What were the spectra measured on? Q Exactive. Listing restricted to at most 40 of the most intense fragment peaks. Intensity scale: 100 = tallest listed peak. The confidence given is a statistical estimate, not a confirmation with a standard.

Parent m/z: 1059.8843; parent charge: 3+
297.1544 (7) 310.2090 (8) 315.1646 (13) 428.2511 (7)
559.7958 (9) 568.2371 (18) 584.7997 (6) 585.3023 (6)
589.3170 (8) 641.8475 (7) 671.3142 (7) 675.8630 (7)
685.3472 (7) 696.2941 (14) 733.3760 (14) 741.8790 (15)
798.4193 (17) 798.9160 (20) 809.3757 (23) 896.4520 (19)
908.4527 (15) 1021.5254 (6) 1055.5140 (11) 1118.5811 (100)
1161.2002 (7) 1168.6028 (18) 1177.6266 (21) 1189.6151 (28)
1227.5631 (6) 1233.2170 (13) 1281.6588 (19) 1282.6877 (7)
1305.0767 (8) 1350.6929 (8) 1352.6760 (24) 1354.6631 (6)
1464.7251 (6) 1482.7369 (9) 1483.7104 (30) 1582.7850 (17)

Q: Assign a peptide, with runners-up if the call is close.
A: ASSPISHFLDLLSNIVMYAPLVLQSC(+57.02)SSK
Assignment confidence: 99%
Alternative assignments: none close

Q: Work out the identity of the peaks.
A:
y10	1118.58
y13	1483.71
y11	1189.62
y12	1352.68
y7	809.38
b15^2 isotope	798.92
y16-H2O^2	896.45
b12	1281.66
y5	568.24
b11	1168.60
b15^2	798.42
y14	1582.79
b14^2	741.88
y8	908.45
y6	696.29
int LSN	315.16
b10	1055.51
y10^2	559.80
b14	1482.74
int PLV	310.21
b13-H2O	1350.69
int LSN-H2O	297.15
int LLSN	428.25
b11^2 isotope	585.30
b14-H2O	1464.73
b11^2	584.80
y9	1021.53